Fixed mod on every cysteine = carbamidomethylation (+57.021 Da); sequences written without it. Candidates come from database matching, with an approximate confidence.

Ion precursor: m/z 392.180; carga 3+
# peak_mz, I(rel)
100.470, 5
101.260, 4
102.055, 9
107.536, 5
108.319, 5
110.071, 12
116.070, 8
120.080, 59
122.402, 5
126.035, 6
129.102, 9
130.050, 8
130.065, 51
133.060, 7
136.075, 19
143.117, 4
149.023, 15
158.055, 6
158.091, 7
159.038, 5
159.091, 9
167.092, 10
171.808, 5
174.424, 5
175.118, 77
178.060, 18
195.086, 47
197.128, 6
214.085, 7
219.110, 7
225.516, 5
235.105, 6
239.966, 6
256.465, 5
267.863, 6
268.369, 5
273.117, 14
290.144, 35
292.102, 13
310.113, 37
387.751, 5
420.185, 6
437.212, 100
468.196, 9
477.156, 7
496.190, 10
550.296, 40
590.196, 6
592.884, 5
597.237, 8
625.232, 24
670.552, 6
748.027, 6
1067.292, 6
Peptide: GHDWELFDR
Conf.: 0.99
Calculated monoisotopic mass: 1173.5203 Da | Bonds covered: 7 of 8 | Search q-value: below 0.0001 | Neutral mass: 1173.518 Da
Peak annotations:
175.118	y1
290.144	y2
437.212	y3
219.110	y3^2
550.296	y4
195.086	b2
310.113	b3
496.190	b4
625.232	b5
158.091	y1-NH3
273.117	y2-NH3
420.185	y3-NH3
292.102	b3-H2O
167.092	a2
468.196	a4
597.237	a5
102.055	imm. E
110.071	imm. H
120.080	imm. F
159.091	imm. W

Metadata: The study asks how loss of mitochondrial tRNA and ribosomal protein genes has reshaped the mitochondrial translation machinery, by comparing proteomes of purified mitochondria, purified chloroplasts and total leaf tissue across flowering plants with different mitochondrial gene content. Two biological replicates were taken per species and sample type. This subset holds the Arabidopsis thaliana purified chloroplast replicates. Experimental condition: organism: Arabidopsis thaliana; strain: Col-0; material: purified chloroplasts from rosette leaves; time: about 9 weeks after sowing; medium: potting mix, short day (10 h light); extract: PreOmics iST lysis, S-trap tryptic digest. Protease used: trypsin. The instrument was Q Exactive HF, and the fragmentation method was HCD.